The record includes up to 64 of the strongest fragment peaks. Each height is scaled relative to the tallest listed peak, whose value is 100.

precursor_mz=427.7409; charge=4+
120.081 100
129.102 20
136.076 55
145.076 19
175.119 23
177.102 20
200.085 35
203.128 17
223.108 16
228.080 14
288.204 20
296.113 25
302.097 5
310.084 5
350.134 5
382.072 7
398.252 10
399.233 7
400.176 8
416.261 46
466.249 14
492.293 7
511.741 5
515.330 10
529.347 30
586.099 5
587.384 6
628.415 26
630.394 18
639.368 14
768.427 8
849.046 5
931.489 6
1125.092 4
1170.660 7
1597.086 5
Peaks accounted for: 120.081: immonium F, 129.102: b2^2, 136.076: immonium Y, 175.119: y1, 288.204: y2, 302.097: internal DGE, 350.134: internal GEY, 398.252: y3-H2O, 399.233: y3-NH3, 416.261: y3, 466.249: b8^2, 529.347: y4, 630.394: y5, 768.427: b7, 931.489: b8
Peptide matches:
1. KKPLDGEYFTLQIR: almost certain
PTMs: none; Elemental formula: C79H126N20O22; Precursor error: -0.6 ppm; Backbone bonds with an ion: 8 of 13; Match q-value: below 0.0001; Protein: Cellular tumor antigen p53 (TP53, P04637); Organism: Homo sapiens

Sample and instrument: Organism of origin: Homo sapiens. Sample conditions: strain: MDA-MB-231; material: cell lysate; extract: RNA pull-down with biotinylated antisense probe, on-bead tryptic digest. Digestion enzyme: trypsin. Acquired on Orbitrap Exploris 480 with HCD.